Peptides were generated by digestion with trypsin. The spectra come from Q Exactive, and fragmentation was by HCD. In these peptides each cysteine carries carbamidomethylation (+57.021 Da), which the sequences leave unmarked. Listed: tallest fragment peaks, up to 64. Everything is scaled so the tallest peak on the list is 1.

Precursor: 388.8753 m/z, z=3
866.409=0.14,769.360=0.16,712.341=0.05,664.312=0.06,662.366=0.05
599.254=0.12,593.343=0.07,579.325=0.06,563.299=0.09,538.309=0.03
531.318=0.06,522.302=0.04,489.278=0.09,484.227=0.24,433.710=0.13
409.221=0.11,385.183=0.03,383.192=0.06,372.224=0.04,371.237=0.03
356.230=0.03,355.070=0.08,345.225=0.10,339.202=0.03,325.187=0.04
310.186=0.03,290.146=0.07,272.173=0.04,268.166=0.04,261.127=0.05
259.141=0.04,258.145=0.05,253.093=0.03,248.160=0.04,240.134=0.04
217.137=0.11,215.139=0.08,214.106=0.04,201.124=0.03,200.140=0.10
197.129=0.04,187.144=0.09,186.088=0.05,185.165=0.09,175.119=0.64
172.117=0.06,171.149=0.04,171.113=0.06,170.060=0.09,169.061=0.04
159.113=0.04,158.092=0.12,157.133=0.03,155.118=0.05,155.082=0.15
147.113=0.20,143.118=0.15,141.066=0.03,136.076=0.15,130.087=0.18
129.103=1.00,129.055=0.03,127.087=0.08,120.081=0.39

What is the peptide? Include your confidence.
VAKPGLDGHDR - 99%

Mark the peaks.
175.119: y1
290.146: y2
214.106: y3++
484.227: y4
599.254: y5
712.341: y6
769.360: y7
385.183: y7++
866.409: y8
433.710: y8++
171.113: b2
158.092: y1-NH3
143.118: a2
268.166: PGL internal
383.192: PGLD internal